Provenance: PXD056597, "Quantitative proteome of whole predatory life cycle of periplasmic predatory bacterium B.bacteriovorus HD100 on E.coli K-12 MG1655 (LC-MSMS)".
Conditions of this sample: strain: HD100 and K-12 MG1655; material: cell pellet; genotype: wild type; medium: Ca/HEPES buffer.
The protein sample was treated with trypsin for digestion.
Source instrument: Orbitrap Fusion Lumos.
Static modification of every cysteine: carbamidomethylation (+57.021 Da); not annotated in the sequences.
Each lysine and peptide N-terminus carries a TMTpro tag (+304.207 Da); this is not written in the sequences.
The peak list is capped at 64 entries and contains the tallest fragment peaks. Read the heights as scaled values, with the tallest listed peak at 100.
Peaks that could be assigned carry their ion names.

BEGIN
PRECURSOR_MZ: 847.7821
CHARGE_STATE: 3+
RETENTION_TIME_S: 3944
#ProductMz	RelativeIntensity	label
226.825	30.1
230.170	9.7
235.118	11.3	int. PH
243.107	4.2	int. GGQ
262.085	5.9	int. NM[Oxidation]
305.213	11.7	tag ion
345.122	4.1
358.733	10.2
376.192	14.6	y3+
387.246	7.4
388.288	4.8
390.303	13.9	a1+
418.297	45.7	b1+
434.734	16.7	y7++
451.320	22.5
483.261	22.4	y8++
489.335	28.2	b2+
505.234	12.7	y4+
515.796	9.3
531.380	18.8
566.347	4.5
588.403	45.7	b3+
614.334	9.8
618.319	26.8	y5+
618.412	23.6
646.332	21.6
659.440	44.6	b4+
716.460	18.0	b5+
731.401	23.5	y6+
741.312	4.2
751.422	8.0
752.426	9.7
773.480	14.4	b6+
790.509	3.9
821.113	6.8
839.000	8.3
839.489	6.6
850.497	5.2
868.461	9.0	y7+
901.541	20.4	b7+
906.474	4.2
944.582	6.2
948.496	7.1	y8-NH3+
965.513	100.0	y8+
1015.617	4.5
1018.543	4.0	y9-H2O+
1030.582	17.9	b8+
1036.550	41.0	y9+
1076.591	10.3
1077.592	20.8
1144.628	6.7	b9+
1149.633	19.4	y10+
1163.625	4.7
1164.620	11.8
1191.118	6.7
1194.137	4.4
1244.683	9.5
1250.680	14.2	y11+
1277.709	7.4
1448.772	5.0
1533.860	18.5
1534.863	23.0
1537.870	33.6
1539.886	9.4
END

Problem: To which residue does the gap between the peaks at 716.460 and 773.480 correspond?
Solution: Measured gap 57.020 versus residue mass 57.021: a match to glycine (G).

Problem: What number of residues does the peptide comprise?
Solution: 21 residues long.

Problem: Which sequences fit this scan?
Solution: IAVAGGQENM[Oxidation]TLAPHLLENSR 99%
Likely interfering peptide: LLSPEVANDK/2 at m/z 847.50, with y1+ 451.320, b2+ 531.380, y2+ 566.347, b3+ 618.412, y4+ 751.422, y5+ 850.497, y7+ 1076.591, y8+ 1163.625